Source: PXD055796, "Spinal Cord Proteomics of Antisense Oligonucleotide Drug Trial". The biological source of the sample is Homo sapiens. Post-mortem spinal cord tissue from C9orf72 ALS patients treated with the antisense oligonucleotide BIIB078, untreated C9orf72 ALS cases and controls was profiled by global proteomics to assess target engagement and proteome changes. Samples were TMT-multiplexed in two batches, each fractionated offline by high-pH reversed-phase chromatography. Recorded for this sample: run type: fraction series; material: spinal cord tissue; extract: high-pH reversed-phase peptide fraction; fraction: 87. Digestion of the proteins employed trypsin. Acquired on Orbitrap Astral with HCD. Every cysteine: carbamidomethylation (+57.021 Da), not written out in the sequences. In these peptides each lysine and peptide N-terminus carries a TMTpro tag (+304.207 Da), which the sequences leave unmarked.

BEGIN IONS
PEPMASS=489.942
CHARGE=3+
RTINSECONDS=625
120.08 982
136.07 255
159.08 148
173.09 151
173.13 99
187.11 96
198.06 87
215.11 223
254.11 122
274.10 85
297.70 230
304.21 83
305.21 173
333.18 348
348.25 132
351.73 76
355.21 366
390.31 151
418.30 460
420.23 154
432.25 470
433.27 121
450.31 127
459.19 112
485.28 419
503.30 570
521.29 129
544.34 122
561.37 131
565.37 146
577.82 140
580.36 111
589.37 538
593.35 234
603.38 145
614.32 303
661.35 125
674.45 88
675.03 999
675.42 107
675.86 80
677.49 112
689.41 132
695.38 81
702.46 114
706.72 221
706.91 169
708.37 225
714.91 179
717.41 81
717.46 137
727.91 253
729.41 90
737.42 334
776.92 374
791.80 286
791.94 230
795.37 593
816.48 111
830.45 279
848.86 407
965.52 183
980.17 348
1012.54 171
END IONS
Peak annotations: 120.08 (immonium F), 215.11 (y2-NH3), 305.21 (tag ion), 390.31 (a1), 418.30 (b1), 432.25 (y4), 485.28 (y5-H2O), 503.30 (y5), 565.37 (b2), 614.32 (y6-H2O), 737.42 (b4), 965.52 (b6)
Suggested sequence: LFGDVEASLGR (95%)
Modifications: only the fixed ones; Matched intensity: 30%; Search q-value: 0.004; From protein: Conserved oligomeric Golgi complex subunit 8 (COG8, Q96MW5); Protein positions: 103-113; Species: Homo sapiens; Precursor neutral mass: 1466.804 Da; Order taken from the database: G3-D4, V5-E6, S8-R11